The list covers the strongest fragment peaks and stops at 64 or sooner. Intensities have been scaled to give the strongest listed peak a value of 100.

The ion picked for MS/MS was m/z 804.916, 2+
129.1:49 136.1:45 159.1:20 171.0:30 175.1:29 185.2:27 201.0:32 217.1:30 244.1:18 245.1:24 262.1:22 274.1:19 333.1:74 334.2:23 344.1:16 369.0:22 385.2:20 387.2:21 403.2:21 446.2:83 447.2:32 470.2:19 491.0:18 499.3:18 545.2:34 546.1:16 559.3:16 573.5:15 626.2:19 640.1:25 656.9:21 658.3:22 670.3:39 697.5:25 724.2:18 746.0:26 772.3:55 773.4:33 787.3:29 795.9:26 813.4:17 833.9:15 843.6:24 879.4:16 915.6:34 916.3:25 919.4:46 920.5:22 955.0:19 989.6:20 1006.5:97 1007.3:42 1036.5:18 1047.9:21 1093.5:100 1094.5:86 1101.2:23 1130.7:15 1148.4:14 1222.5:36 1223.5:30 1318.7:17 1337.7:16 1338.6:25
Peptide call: LGTDESSFNLVLASR
Est. probability: 99%
Chemical formula: C69H113N19O25
Calculated mass: 1607.8155 Da
Intensity explained: 53%
Cleavages seen: 13 of 14
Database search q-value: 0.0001
Assignments:
171.0	b2
175.1	y1
244.1	a3 or y2-H2O
245.1	y2-NH3
262.1	y2
333.1	y3
369.0	b4-H2O
387.2	b4
446.2	y4
447.2	y4 iso1
545.2	y5
546.1	y5 iso1
658.3	y6
772.3	y7
773.4	y7 iso1
795.9	parent-H2O^2
919.4	y8
920.5	y8 iso1
1006.5	y9
1007.3	y9 iso1
1093.5	y10
1094.5	y10 iso1
1222.5	y11
1223.5	y11 iso1
1337.7	y12

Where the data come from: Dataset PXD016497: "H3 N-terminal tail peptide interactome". Species of origin: Xenopus laevis. Recorded for this sample: material: egg extract; extract: biotinylated H3.3 N-terminal tail peptide pull-down, streptavidin beads. The proteins were cleaved with trypsin. MS instrument: Orbitrap Fusion | fragmentation: HCD. Fragments were measured at unit resolution, so match them within 0.5 m/z.